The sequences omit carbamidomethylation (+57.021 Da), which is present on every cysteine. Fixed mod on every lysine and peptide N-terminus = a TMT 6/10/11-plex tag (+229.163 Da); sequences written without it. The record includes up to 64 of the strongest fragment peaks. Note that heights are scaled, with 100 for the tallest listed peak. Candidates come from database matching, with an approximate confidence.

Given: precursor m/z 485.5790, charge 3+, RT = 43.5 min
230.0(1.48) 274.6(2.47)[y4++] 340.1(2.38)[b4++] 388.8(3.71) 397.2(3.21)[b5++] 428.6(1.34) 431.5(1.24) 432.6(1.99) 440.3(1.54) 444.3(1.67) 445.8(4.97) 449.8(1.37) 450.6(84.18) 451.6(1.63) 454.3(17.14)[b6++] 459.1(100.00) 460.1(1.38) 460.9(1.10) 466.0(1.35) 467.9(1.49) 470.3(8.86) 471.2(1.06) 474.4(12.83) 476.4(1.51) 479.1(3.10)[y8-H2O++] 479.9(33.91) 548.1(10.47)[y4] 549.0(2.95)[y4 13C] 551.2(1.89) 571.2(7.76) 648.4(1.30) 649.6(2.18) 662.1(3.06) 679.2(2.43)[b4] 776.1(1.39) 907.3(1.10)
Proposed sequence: SYAQNNPEFR - near certain
Modified residues: only the fixed ones | Molecular formula: C61[13C]4H96N17[15N]O20 | Calculated monoisotopic mass: 1453.7153 Da | Backbone bonds with an ion: 3 of 9 | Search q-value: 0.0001 | Protein: Double zinc ribbon and ankyrin repeat-containing protein 1 (Dzank1, Q8C008) | Location: 519-528 | Organism: Mus musculus | Precursor neutral mass: 1453.715 Da

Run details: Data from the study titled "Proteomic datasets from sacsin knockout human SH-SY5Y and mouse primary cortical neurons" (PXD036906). The analysed material came from Mus musculus. Protease: trypsin. MS2 fragmentation method: CID. Fragment tolerance: 0.5 m/z.